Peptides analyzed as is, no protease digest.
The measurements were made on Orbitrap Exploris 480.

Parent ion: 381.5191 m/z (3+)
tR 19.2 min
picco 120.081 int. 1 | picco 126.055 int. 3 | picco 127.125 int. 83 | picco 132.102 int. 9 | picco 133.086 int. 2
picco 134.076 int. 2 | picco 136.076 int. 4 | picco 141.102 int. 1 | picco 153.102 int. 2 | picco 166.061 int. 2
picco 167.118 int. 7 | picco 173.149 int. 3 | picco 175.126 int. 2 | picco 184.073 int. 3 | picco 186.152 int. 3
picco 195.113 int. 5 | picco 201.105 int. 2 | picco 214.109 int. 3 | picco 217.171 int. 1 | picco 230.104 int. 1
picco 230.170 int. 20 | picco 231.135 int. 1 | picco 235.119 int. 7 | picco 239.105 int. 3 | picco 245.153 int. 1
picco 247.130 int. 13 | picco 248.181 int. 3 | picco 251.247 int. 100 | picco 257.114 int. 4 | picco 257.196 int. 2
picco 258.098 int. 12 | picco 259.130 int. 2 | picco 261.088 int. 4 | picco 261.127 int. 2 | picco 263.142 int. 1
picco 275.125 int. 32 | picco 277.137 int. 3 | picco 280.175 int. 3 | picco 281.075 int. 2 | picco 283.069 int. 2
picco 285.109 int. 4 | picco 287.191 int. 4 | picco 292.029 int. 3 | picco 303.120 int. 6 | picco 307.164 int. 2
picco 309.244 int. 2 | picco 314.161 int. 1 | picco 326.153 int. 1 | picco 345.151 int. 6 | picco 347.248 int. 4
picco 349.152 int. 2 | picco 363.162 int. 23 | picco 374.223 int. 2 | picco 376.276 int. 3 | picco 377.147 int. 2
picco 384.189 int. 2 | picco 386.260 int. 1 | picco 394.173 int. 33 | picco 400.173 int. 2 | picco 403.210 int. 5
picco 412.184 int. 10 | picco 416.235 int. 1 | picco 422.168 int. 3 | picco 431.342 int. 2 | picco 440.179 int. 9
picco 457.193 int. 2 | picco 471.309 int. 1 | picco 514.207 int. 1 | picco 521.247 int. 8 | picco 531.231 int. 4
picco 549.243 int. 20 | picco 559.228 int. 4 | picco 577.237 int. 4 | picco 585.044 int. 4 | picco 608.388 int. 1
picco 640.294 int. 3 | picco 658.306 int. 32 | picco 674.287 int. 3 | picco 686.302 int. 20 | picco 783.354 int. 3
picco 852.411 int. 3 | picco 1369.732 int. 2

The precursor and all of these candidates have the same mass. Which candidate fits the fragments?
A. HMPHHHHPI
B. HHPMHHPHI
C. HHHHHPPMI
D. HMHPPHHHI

C
Matched fragment ions of the b and y series: 1 for A, 2 for B, 7 for C and 1 for D.

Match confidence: 99%
Peak labels: 132.102 (y1) | 247.130 (a2) | 257.114 (b2-H2O) | 263.142 (y2) | 275.125 (b2) | 326.153 (int. PPM) | 384.189 (a3) | 394.173 (b3-H2O) | 412.184 (b3) | 521.247 (a4) | 531.231 (b4-H2O) | 549.243 (b4) | 658.306 (a5) | 686.302 (b5) | 783.354 (b6)